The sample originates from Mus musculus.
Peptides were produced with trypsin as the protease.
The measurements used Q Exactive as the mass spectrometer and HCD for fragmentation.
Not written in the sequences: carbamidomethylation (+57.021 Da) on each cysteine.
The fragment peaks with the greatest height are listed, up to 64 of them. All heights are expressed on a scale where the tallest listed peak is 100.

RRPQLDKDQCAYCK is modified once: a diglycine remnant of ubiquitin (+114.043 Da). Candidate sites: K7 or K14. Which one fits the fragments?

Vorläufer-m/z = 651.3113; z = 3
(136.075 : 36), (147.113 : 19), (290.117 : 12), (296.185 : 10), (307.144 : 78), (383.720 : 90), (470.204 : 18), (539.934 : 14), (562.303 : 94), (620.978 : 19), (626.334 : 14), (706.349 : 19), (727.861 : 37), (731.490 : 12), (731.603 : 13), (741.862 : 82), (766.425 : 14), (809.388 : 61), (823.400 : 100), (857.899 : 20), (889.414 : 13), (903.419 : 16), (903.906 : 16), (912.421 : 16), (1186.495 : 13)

Ion(s) b_8++ at 562.303, b_11++ at 741.862 and b_12++ at 823.400: match for K7, no match for K14. The modified residue is K7: RRPQLDK[GG]DQCAYCK.

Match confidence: 99%
Assigned peaks: y_1+ at 147.113 | y_2+ at 307.144 | y_3+ at 470.204 | y_8+ at 1186.495 | b_6+ at 766.425 | b_6++ at 383.720 | b_8++ at 562.303 | b_9++ at 626.334 | b_10++ at 706.349 | b_11++ at 741.862 | b_12++ at 823.400 | b_13++ at 903.419 | y_2-NH3+ at 290.117 | y_13-H2O++ at 889.414 | b_2-NH3+ at 296.185 | Y immonium at 136.075